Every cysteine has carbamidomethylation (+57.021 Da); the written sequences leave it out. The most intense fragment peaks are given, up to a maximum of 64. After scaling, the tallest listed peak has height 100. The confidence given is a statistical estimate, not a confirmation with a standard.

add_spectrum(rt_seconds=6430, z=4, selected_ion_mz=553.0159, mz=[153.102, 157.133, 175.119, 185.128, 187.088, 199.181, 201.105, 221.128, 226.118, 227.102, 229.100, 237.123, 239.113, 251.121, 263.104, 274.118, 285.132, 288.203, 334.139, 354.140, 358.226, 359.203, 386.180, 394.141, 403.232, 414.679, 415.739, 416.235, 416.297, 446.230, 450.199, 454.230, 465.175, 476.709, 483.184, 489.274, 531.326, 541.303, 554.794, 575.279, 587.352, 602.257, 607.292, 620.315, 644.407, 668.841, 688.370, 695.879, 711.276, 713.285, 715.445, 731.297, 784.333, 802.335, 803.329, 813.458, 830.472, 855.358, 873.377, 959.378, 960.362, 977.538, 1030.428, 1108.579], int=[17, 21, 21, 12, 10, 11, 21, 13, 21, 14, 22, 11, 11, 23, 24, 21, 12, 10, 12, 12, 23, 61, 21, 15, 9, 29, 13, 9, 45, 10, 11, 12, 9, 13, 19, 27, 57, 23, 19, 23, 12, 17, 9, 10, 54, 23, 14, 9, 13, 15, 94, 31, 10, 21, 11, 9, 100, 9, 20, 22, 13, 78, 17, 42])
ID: AATFHTDEPMMFDAIDRLK
Estimated probability: 99%
Molecular formula: C97H149N25O30S2 | Precursor error: +0.1 ppm | Matched intensity: 62% | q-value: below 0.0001 | From protein: FeS assembly protein SufD (SPO2017, Q5LRV6) | Protein positions: 66-84 | Neutral mass: 2208.034 Da
Peak assignments:
416.297 y3
531.326 y4
644.407 y5
715.445 y6
358.226 y6^2
830.472 y7
415.739 y7^2
977.538 y8
489.274 y8^2
1108.579 y9
554.794 y9^2
620.315 y10^2
668.841 y11^2
446.230 y11^3
873.377 b8
226.118 b3-18
855.358 b8-18
476.709 b9-18^2
157.133 int. AI-28
185.128 int. AI
201.105 int. PM-28
227.102 int. EP
229.100 int. PM
239.113 int. HT
263.104 int. FD
285.132 int. FH
334.139 int. FDA
354.140 int. HTD
386.180 int. TFH
394.141 int. MFD
483.184 int. HTDE

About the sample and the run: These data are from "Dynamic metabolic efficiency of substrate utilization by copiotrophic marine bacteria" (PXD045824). Organisms in this study: Alteromonas macleodii and Ruegeria pomeroyi DSS-3. Recorded for this sample: strain: DSS-3; material: cells; medium: acetate. The protease used was trypsin. Acquisition was done on Orbitrap Fusion.